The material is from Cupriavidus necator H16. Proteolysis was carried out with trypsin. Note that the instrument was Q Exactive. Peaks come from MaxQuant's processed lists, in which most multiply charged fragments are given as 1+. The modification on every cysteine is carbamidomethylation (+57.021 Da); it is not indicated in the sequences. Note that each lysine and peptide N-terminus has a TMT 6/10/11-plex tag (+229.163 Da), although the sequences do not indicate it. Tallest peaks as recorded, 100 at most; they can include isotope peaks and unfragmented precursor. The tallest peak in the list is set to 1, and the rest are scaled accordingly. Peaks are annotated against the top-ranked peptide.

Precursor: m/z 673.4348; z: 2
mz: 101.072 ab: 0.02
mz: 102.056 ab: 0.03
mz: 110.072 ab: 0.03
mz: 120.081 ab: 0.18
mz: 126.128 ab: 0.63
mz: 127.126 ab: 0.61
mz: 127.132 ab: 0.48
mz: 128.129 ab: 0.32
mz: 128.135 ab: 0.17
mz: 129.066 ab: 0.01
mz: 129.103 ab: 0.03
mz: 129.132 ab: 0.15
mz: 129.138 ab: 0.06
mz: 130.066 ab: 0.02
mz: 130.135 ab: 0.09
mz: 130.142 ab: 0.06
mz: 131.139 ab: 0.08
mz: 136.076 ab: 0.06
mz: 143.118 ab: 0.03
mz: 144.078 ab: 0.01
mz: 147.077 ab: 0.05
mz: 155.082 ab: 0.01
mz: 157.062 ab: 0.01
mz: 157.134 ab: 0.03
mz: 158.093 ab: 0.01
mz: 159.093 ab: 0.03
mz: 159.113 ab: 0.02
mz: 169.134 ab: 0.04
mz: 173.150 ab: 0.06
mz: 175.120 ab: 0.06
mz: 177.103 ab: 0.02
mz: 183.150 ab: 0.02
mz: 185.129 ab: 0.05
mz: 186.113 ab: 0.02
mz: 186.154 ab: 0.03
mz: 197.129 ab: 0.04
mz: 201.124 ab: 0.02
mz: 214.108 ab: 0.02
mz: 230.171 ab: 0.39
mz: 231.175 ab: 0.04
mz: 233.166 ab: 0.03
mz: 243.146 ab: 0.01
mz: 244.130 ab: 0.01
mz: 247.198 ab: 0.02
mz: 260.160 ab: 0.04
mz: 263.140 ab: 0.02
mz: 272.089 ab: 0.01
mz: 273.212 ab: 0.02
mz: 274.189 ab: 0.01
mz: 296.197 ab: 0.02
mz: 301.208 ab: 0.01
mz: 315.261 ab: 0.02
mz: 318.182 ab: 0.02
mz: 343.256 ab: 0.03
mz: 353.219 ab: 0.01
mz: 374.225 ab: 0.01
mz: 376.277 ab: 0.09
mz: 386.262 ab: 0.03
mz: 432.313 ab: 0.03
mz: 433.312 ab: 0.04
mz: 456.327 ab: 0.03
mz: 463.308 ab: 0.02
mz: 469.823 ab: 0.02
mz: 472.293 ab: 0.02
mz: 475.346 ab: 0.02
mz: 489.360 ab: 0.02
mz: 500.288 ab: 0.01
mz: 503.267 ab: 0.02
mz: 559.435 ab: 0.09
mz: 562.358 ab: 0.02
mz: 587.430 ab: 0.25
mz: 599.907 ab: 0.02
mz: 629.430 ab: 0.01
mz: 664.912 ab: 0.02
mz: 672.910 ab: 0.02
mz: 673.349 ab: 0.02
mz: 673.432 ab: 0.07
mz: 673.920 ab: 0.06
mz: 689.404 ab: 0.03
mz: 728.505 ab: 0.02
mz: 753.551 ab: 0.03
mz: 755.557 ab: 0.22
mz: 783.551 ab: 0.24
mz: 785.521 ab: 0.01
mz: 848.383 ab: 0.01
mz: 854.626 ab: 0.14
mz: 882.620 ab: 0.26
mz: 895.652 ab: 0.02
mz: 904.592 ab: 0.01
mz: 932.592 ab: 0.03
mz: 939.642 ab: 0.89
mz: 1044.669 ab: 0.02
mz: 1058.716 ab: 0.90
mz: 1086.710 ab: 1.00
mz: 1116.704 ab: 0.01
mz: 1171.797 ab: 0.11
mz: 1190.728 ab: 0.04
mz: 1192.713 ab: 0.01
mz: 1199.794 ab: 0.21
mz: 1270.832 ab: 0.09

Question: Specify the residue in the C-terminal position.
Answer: Glycine, written G.

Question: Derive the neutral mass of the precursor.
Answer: The calculation (m/z − 1.00728) × 2 returns 1344.855 Da.

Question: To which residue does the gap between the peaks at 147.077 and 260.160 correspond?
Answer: Gap 113.083: leucine or isoleucine (L/I), residue mass 113.084.

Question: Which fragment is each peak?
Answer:
mz,ion
147.077,y(2)
260.160,y(3)
587.430,b(1)
783.551,b(3)
882.620,b(4)
939.642,b(5)
1086.710,b(6)
1199.794,b(7)
1270.832,b(8)
129.066,y(2)-H2O
559.435,a(1)
755.557,a(3)
854.626,a(4)
1058.716,a(6)
1171.797,a(7)
673.432,precursor^2
157.134,internal IA-CO
169.134,internal PV-CO
185.129,internal IA
197.129,internal PV
296.197,internal PVV
318.182,internal GFI
353.219,internal PVVG
500.288,internal PVVGF
120.081,F immonium
230.171,cleaved tag
126.128,tag reporter
127.126,tag reporter
127.132,tag reporter
128.129,tag reporter
128.135,tag reporter
129.132,tag reporter
129.138,tag reporter
130.135,tag reporter
130.142,tag reporter
131.139,tag reporter
231.175,cleaved tag 13C

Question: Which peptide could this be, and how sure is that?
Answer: {"KPVVGFIAG": 0.99}

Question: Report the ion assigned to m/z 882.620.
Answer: m/z 882.620 is identified as b(4), representing the first 4 residues (KPVV), charge 1+.

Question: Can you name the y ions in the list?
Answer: y2 and y3.

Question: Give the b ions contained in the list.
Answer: b1, b3, b4, b5, b6, b7 and b8.

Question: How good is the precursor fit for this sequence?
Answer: The error is +1.1 ppm relative to the theoretical m/z of 673.4340.